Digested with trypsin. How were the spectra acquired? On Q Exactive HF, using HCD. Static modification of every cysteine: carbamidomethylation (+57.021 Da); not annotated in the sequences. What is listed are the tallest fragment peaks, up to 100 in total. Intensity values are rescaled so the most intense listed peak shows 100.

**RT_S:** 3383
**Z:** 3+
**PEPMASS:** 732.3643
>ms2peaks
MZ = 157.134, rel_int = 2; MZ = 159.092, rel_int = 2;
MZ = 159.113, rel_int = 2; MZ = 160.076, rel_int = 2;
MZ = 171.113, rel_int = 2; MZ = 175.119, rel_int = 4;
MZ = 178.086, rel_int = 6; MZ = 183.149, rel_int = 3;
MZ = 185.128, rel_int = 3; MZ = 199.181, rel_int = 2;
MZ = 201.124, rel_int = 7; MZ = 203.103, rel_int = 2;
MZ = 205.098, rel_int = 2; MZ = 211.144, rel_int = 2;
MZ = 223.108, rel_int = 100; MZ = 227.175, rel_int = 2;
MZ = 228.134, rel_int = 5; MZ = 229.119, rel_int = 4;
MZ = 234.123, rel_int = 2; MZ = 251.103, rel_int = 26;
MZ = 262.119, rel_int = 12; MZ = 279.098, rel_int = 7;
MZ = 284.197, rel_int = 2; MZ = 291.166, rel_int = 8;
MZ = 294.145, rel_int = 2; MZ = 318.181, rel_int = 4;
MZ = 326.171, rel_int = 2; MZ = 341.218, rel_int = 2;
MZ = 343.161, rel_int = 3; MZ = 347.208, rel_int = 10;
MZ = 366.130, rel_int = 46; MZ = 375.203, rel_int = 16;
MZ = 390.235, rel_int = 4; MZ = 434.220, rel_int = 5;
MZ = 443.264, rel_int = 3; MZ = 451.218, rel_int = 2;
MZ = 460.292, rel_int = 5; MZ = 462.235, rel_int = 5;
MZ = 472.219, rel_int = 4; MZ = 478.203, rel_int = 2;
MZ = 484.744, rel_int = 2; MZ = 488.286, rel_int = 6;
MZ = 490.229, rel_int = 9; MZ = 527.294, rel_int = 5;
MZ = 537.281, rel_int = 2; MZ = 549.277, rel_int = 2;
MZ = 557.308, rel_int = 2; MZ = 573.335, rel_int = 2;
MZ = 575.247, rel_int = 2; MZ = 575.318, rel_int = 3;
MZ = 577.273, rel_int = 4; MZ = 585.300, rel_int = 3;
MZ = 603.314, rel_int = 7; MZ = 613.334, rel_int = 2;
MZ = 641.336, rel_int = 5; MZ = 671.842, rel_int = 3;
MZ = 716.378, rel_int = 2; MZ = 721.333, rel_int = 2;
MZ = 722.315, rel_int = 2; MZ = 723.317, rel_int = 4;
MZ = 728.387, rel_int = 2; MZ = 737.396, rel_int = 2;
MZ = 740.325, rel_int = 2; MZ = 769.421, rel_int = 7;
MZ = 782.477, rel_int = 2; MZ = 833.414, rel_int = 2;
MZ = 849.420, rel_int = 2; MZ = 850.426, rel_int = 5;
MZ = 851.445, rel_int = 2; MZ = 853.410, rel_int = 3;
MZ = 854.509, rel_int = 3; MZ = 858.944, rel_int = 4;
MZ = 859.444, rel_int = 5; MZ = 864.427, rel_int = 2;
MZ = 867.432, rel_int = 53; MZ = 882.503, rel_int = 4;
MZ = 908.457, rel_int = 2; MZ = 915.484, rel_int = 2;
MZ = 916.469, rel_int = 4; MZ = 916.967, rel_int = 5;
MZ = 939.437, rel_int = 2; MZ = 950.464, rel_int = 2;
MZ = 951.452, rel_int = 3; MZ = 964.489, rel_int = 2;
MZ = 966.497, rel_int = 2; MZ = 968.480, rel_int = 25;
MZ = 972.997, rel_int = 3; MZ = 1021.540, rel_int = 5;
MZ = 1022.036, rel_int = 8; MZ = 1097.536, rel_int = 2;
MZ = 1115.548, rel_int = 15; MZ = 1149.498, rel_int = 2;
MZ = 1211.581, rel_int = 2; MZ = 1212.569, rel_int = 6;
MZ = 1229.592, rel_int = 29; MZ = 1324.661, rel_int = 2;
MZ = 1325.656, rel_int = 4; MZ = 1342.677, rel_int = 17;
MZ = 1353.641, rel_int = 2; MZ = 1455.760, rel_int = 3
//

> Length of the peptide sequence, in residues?
Residue count: 20.

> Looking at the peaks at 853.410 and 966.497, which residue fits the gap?
The step is 113.087; leucine or isoleucine (L/I) has residue mass 113.084 and matches it.

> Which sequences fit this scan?
SYDLGGFIINFTPENHVGSK [very strong]

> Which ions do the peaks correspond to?
a2 223.108 | y8 867.432 | b3 366.130 | y11 1229.592 | b2 251.103 | y9 968.480 | y12 1342.677 | internal-INF 375.203 | y10 1115.548 | internal-NF 262.119 | y3 291.166 | internal-YD 279.098 | internal-DL-CO 201.124 | internal-FIIN 488.286 | y11-NH3 1212.569 | y8++ 434.220 | y16++ 13C 859.444 | y16-NH3++ 850.426 | y5 527.294 | y6 641.336 | internal-IN 228.134 | internal-PENHV 577.273 | y4 390.235 | y16++ 858.944 | internal-GFI 318.181 | internal-DL 229.119 | y12-NH3 1325.656 | internal-DLGG 343.161 | y18++ 972.997 | y12++ 671.842 | y13 1455.760 | y9-NH3 951.452 | b8 853.410 | b7 740.325 | y11-H2O 1211.581 | internal-II-CO 199.181 | y17++ 915.484 | b7-H2O 722.315 | y9-H2O 950.464 | internal-NF-CO 234.123 | b9 966.497 | y18-NH3++ 964.489 | internal-LG 171.113 | y9++ 484.744 | y10-H2O++ 549.277 | internal-PENH 478.203 | y13++ 728.387 | internal-GF 205.098 | internal-IIN 341.218 | y8-H2O 849.420 | y10-H2O 1097.536 | internal-II 227.175 | y12-H2O 1324.661 | b6-H2O 575.247

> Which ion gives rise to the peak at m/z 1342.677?
m/z 1342.677 is labelled y12, which refers to the last 12 residues (INFTPENHVGSK), charge 1+.